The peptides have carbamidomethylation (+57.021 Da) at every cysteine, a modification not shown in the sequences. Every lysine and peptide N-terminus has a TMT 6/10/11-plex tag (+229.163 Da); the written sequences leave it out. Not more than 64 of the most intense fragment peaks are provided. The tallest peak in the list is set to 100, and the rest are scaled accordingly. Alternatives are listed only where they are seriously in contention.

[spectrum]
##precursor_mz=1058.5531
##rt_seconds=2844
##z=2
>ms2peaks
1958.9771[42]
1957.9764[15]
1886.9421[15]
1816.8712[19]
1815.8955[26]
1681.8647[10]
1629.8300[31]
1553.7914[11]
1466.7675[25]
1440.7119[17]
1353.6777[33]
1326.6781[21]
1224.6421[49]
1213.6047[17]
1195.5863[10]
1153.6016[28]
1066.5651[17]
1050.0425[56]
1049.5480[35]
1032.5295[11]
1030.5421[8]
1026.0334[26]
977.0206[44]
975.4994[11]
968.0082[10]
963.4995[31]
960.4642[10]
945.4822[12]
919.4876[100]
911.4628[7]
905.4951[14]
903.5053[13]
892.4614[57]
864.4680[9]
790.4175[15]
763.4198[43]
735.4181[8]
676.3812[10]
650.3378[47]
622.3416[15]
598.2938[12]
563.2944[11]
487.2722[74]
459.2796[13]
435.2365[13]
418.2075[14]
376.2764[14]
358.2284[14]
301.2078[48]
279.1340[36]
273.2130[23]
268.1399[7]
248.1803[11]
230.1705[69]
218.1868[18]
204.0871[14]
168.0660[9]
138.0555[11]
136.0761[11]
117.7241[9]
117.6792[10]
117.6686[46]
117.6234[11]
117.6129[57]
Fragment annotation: 279.1340 is y2; 435.2365 is y3; 563.2944 is y4; 676.3812 is y5; 790.4175 is y6; 903.5053 is y7; 1066.5651 is y8; 1153.6016 is y9; 1224.6421 is y10; 1353.6777 is y11; 1466.7675 is y12; 1629.8300 is y13; 1815.8955 is y15; 301.2078 is b1; 358.2284 is b2; 487.2722 is b3; 650.3378 is b4; 763.4198 is b5; 892.4614 is b6; 963.4995 is b7; 1213.6047 is b9; 1326.6781 is b10; 1440.7119 is b11; 1681.8647 is b13; 919.4876 is b14++; 968.0082 is b15++; 418.2075 is y3-NH3; 945.4822 is b7-H2O; 1032.5295 is b8-H2O; 1195.5863 is b9-H2O; 273.2130 is a1; 459.2796 is a3; 622.3416 is a4; 864.4680 is a6; 1049.5480 is precursor-H2O++; 1050.0425 is precursor-NH3++; 136.0761 is immonium Y; 230.1705 is whole tag
Hits:
  AGEYLEASYLNLQRPY [99%]
Theoretical neutral mass: 2115.0840 Da
Share of listed intensity explained: 70%
Cleavages seen: 15 of 15
Taxon: Rattus norvegicus
Precursor neutral mass: 2115.092 Da
Stretches of unproven order: none

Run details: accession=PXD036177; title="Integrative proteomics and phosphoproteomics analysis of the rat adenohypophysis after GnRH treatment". Source species: Rattus norvegicus. The peptides come from proteins digested with trypsin. Instrument used: Q Exactive HF. Fragmentation used: HCD.